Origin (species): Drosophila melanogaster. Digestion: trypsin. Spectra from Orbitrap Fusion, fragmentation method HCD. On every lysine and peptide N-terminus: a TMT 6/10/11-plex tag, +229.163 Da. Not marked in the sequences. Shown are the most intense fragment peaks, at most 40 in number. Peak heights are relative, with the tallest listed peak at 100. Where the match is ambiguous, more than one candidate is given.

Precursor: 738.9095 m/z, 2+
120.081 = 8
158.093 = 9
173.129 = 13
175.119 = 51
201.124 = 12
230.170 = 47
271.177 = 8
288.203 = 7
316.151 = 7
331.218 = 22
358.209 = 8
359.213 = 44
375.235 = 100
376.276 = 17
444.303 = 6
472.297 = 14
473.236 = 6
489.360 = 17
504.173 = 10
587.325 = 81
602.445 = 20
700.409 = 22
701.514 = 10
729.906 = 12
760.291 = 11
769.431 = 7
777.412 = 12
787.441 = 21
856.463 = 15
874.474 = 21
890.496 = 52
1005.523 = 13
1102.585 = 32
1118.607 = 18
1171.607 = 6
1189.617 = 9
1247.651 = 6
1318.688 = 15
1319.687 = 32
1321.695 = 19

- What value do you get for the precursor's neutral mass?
  A neutral mass of 1475.804 Da follows from (m/z − 1.00728) × 2.

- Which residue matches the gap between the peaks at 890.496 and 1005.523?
  The step is 115.027; aspartate (D) has residue mass 115.027 and matches it.

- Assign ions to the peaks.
  * 175.119 = y1 +R
* 288.203 = y2 +I
* 375.235 = y3 +S
* 777.412 = y7
* 890.496 = y8 +L
* 1005.523 = y9 +D
* 1118.607 = y10 +L
* 359.213 = b1 +E
* 472.297 = b2 +L
* 587.325 = b3 +D
* 700.409 = b4 +L
* 787.441 = b5 +S
* 874.474 = b6 +S
* 1102.585 = b8 +LD
* 1189.617 = b9 +S
* 158.093 = y1-NH3
* 271.177 = y2-NH3
* 358.209 = y3-NH3
* 473.236 = y4-NH3
* 769.431 = b5-H2O
* 856.463 = b6-H2O
* 1171.607 = b9-H2O
* 331.218 = a1
* 444.303 = a2
* 729.906 = prec-H2O^2+
* 173.129 = internal LS-CO
* 201.124 = internal LS
* 316.151 = internal DLS
* 230.170 = whole tag

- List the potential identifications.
  ELDLSSLDSIR (confidence 99%)

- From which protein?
  NADP-retinol dehydrogenase (CG2064-RA, C1C590), residues 119 to 129; it is shared, with other genes numbering 1.